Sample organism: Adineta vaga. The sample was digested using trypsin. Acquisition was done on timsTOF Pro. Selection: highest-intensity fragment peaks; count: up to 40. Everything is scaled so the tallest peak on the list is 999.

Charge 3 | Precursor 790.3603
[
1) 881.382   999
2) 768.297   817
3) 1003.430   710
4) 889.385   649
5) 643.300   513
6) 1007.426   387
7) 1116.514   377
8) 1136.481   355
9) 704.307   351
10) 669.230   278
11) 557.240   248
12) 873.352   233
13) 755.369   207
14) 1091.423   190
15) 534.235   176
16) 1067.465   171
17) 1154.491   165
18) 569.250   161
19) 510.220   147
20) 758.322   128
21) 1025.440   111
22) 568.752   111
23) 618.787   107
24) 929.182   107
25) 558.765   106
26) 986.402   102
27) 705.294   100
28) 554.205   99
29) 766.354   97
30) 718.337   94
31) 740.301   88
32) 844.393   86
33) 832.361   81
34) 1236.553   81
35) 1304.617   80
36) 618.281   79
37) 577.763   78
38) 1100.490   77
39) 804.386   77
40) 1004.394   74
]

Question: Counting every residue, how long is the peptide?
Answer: It has 19 residues.

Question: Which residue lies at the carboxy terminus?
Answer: K = lysine.

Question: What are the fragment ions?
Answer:
y4 557.240
y5 704.307
y6 832.361
y7 889.385
y8 1003.430
y9 1116.514
y9^2+ 558.765
b4 554.205
b5 669.230
b6 768.297
b7 881.382
b8 1067.465
b8^2+ 534.235
b9 1154.491
y8-NH3 986.402
y11-NH3^2+ 643.300
b9-H2O 1136.481
b9-H2O^2+ 568.752
b10-H2O^2+ 618.281
a6 740.301
b10-H2O^2+ iso1 618.787

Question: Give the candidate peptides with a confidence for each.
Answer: [+42.0106]-MQHDDVIWSVLNGQFC[+57.0215]SYK, near certain

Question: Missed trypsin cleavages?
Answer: No site was missed.